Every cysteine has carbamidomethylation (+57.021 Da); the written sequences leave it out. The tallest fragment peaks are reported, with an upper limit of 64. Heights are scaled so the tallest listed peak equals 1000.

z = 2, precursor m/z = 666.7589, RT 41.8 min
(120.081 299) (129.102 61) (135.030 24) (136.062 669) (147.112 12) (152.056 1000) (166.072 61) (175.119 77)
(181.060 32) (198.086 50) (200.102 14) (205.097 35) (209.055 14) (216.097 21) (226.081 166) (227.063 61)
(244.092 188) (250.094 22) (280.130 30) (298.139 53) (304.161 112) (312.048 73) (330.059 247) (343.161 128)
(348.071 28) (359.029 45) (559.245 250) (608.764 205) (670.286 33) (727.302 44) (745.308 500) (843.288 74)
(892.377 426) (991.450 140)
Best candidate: QDVFGEGS[Phospho]EER
How sure: confident
Also possible: n/a
Chemical formula: C51H78N15O25P
Protein: Solute carrier family 38 member 10 (Slc38a10, Q5I012)
Protein positions: 880-890
Order not fixed by the main ion series: Q1-D2, G5-E9
Fragment annotation: imm(F) = 120.081 | y1 = 175.119 | internal FG = 205.097 | a2 = 216.097 | b2-H2O = 226.081 | b2-NH3 = 227.063 | b2 = 244.092 | y5-H3PO4 2+ = 280.130 | y2 = 304.161 | b3 = 343.161 | y5-H3PO4 = 559.245 | y7-H3PO4 = 745.308 | y7 = 843.288 | y8-H3PO4 = 892.377 | y9-H3PO4 = 991.450

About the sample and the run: Species: Mus musculus. The study asks how doxorubicin-induced reprogramming of tumour endothelial cells alters angiocrine signalling and promotes chemoresistance in the MMTV-PyMT mouse breast cancer model. For phosphoproteomics, MMTV-PyMT tumour-derived cancer cells were primed with conditioned media from tumour endothelial cells treated with vehicle or doxorubicin, then treated with vehicle (PBS) or doxorubicin for 45 minutes or 2 days. Protein digestion was performed with trypsin. MS instrument: Q Exactive.